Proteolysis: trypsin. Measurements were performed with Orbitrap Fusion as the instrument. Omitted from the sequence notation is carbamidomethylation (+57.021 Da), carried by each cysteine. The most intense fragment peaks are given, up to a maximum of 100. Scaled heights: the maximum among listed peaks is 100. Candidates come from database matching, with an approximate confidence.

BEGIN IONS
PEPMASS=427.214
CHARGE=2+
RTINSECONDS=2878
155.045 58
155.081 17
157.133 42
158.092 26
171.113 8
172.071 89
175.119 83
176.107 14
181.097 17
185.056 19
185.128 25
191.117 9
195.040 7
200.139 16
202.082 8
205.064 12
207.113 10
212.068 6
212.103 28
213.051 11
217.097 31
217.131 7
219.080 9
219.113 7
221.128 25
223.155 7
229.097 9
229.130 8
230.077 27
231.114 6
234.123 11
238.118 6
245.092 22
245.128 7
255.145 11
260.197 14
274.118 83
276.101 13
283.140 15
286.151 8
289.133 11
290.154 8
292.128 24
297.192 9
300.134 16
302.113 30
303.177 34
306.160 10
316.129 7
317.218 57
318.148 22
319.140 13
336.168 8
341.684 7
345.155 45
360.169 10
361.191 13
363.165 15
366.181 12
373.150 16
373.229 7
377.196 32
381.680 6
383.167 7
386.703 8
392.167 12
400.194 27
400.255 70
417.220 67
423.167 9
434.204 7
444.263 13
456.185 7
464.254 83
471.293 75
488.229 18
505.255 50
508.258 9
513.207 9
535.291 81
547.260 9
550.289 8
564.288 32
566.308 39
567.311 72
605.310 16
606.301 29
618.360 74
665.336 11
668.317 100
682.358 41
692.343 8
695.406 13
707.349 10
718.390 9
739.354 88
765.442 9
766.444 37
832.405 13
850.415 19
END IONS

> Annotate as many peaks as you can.
260.197: y2+ +IK
317.218: y3+ +G
464.254: y4+ +M(+15.99)
535.291: y5+ +A
682.358: y6+ +F
341.684: y6++
172.071: b2+ +GN
319.140: b3+ +F
400.255: y4-CH4SO+
471.293: y5-CH4SO+
618.360: y6-CH4SO+
665.336: y6-NH3+
155.045: b2-NH3+
302.113: b3-NH3+
373.150: b4-NH3+
276.101: int. AM(+15.99)G
318.148: int. M(+15.99)GI
423.167: int. FAM(+15.99)G

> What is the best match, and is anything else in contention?
GNFAM(+15.99)GIK (0.99)
Probably co-isolated: IAYQAMR, 2+, precursor 426.72. Ions: y1+ 175.119, b2+ 185.128, y2+ 306.160, y3+ 377.196, y4+ 505.255, y5+ 668.317, y6+ 739.354